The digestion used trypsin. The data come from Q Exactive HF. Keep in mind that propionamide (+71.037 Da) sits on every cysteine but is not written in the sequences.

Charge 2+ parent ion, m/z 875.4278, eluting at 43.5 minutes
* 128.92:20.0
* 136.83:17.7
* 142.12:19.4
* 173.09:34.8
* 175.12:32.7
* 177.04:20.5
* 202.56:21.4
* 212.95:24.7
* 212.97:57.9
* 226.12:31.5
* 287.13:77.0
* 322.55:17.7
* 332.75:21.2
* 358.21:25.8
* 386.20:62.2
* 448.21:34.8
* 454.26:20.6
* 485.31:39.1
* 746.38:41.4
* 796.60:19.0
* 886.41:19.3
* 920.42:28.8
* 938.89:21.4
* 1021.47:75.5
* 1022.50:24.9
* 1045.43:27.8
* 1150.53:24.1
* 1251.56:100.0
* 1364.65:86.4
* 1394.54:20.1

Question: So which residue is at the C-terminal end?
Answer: It is arginine (R).

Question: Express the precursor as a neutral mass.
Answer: From (m/z − 1.00728) × 2 we get 1748.841 Da.

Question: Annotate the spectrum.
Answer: {"175.12": "y_1", "448.21": "y_4", "746.38": "y_7", "920.42": "y_8", "1021.47": "y_9", "1150.53": "y_10", "1251.56": "y_11", "1364.65": "y_12", "173.09": "b_2", "287.13": "b_3", "386.20": "b_4", "358.21": "a_4"}

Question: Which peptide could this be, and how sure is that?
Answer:
#1 TANVLTQ(deam)TCGLQTGDR, secure

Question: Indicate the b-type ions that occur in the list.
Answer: b2, b3 and b4.

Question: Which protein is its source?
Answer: Acyl-coenzyme A synthetase ACSM1, mitochondrial (ACSM1, Q9BEA2), residues 98 to 113.

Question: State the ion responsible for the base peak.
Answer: m/z 1251.56: y_11, the last 11 residues (TQTCGLQTGDR), charge 1+.